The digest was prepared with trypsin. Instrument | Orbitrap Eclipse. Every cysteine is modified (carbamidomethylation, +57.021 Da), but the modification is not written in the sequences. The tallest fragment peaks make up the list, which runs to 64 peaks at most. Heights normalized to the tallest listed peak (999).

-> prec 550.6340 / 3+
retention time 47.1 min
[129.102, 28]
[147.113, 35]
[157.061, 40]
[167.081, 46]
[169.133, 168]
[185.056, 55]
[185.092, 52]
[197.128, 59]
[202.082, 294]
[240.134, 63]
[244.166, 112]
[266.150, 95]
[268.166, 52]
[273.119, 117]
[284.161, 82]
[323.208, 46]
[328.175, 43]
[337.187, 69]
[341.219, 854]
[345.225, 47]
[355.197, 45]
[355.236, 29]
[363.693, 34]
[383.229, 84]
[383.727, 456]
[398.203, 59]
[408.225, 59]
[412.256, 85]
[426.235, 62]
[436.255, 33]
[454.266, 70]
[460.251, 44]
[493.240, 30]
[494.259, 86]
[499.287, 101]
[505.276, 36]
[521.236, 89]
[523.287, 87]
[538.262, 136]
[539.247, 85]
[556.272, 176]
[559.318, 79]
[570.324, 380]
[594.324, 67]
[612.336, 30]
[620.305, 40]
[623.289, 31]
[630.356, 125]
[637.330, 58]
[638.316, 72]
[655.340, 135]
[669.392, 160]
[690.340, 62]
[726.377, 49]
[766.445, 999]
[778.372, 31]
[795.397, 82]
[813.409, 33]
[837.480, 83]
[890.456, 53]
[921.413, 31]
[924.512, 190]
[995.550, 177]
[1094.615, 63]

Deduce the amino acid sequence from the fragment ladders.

The precursor's neutral mass is 1648.880 Da, given m/z 550.6340 and charge 3+.

The y-ion series, read from the C-terminus, with a start of 19.018 (water plus a proton):
y1 147.113: +128.095 = K
y2 244.166: +97.053 = P
y3 341.219: +97.053 = P
y4 412.256: +71.037 = A
y5 499.287: +87.031 = S
y6 570.324: +71.037 = A
y7 669.392: +99.068 = V
y8 766.445: +97.053 = P
y9 837.480: +71.035 = A
y10 924.512: +87.032 = S
y11 995.550: +71.038 = A
y12 1094.615: +99.065 = V
From the last y ion up to MH+: 555.27 = unidentified residues

Reading from the N-terminal end, the b series starts at a proton (1.007):
b2 202.082: +201.075 = possibly N + S
b3 273.119: +71.037 = A
b 556.272: +283.153 = unidentified residues
b 655.340: +99.068 = V
b 726.377: +71.037 = A
b 813.409: +87.032 = S

So far the sequence reads [gap 201.075]A[gap 283.153]VASAPVASAPPK, with masses in place of the unread parts.

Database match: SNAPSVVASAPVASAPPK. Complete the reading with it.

- SN: calculated 201.075, observed 201.075
- PSV: calculated 283.153, observed 283.153
Whole peptide: calculated 1648.878 Da, measured 1648.880.

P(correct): 0.99
Assignments: 766.445 = y8, 341.219 = y3, 383.727 = y8++, 570.324 = y6, 202.082 = b2, 924.512 = y10, 995.550 = y11, 556.272 = b6, 169.133 = int(PV-CO), 669.392 = y7, 538.262 = b6-H2O, 655.340 = b7, 273.119 = b3, 244.166 = y2, 499.287 = y5, 266.150 = int(APP), 523.287 = int(PVASAP), 412.256 = y4, 539.247 = b6-NH3, 383.229 = int(PSVV), 837.480 = y9, 284.161 = int(PSV), 795.397 = b9-H2O, 638.316 = b7-NH3, 454.266 = int(PSVVA), 1094.615 = y12, 426.235 = int(PVASA), 197.128 = int(PV), 637.330 = b7-H2O, 185.056 = b2-NH3, 268.166 = int(APV), 185.092 = int(PS), 726.377 = b8, 167.081 = int(PS-H2O), 323.208 = y3-H2O, 355.197 = int(APSV), 147.113 = y1, 813.409 = b9, 129.102 = y1-H2O